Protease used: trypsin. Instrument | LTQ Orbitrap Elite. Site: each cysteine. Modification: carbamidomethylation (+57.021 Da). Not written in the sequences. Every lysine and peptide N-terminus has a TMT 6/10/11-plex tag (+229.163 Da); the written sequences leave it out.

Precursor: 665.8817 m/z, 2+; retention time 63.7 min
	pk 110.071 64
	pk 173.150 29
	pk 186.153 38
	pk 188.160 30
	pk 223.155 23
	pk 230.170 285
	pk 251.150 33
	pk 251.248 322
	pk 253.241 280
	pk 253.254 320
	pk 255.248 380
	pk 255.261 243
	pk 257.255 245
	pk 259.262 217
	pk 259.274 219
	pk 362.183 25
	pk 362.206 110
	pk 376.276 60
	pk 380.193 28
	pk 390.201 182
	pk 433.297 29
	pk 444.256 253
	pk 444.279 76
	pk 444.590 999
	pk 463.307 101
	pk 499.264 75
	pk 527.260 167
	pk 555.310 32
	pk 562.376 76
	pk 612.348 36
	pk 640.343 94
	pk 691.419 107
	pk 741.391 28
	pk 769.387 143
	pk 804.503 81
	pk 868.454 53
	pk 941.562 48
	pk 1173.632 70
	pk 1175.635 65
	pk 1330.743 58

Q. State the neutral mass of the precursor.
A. That works out to 1329.749 Da: (m/z − 1.00728) × 2.

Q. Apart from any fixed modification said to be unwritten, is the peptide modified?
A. No modifications to list.

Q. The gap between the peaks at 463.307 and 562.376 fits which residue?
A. Taking the difference yields 99.069, in agreement with valine (V), residue mass 99.068.

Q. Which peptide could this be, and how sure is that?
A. CHLEVSK (99%)

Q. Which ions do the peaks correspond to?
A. 376.28 y1 +K, 463.31 y2 +S, 562.38 y3 +V, 691.42 y4 +E, 804.50 y5 +L, 941.56 y6 +H, 390.20 b1 +C, 527.26 b2 +H, 640.34 b3 +L, 769.39 b4 +E, 868.45 b5 +V, 362.21 a1, 499.26 a2, 612.35 a3, 741.39 a4, 362.18 int HLE-H2O, 380.19 int HLE, 110.07 Imm-H, 230.17 whole tag

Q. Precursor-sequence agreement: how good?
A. The calculated m/z is 665.8813, so the error is +0.6 ppm.